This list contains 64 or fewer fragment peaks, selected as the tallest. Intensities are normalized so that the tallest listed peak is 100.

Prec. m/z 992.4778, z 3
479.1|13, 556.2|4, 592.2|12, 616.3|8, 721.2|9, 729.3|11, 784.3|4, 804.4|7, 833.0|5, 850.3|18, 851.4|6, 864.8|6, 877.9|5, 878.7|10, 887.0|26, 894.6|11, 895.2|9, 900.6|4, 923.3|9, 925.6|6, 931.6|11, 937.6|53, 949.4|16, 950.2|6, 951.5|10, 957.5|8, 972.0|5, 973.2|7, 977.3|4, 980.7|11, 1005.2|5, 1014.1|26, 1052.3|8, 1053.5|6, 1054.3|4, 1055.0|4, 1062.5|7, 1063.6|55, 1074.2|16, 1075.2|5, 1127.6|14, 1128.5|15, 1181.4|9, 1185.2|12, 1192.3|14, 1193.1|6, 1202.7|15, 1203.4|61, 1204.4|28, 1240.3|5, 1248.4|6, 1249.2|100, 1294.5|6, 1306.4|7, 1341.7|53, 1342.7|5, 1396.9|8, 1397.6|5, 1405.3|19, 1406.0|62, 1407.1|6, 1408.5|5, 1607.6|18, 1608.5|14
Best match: MEELILDETEPQDALDALVEEINAQF
Assignment confidence: 0.90
Modifications: none
Chemical formula: C129H203N29O49S
Matched intensity: 57%
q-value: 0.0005
Protein's organism: Butyrivibrio fibrisolvens
Residues whose order the peaks leave open: M1-I5, D7-E10, P11-L15, D16-A17, N23-A24
Labelled peaks:
479.1|13 "y4", 556.2|4 "n/a", 592.2|12 "y5", 616.3|8 "b5", 721.2|9 "y6", 729.3|11 "b6", 784.3|4 "n/a", 804.4|7 "n/a", 833.0|5 "n/a", 850.3|18 "y7", 851.4|6 "y7 M+1", 864.8|6 "n/a", 877.9|5 "y16-H2O(2+)", 878.7|10 "n/a", 887.0|26 "n/a", 894.6|11 "n/a", 895.2|9 "n/a", 900.6|4 "n/a", 923.3|9 "n/a", 925.6|6 "n/a", 931.6|11 "n/a", 937.6|53 "n/a", 949.4|16 "y8", 950.2|6 "y8 M+1", 951.5|10 "n/a", 957.5|8 "b17(2+)", 972.0|5 "n/a", 973.2|7 "n/a", 977.3|4 "n/a", 980.7|11 "n/a", 1005.2|5 "n/a", 1014.1|26 "b18(2+)", 1052.3|8 "n/a", 1053.5|6 "n/a", 1054.3|4 "n/a", 1055.0|4 "n/a", 1062.5|7 "y9", 1063.6|55 "b19(2+)", 1074.2|16 "n/a", 1075.2|5 "n/a", 1127.6|14 "n/a", 1128.5|15 "b20(2+)", 1181.4|9 "n/a", 1185.2|12 "n/a", 1192.3|14 "b21(2+)", 1193.1|6 "n/a", 1202.7|15 "n/a", 1203.4|61 "b10", 1204.4|28 "b10 M+1", 1240.3|5 "n/a", 1248.4|6 "y11", 1249.2|100 "b22(2+)", 1294.5|6 "n/a", 1306.4|7 "n/a", 1341.7|53 "b24(2+)", 1342.7|5 "n/a", 1396.9|8 "n/a", 1397.6|5 "n/a", 1405.3|19 "n/a", 1406.0|62 "b25(2+)", 1407.1|6 "n/a", 1408.5|5 "n/a", 1607.6|18 "n/a", 1608.5|14 "n/a"

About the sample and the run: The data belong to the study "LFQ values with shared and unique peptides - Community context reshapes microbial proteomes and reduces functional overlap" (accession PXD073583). The protein sample was treated with trypsin for digestion. Tandem mass spectra were obtained by CID. Fragment tolerance: 0.5 m/z.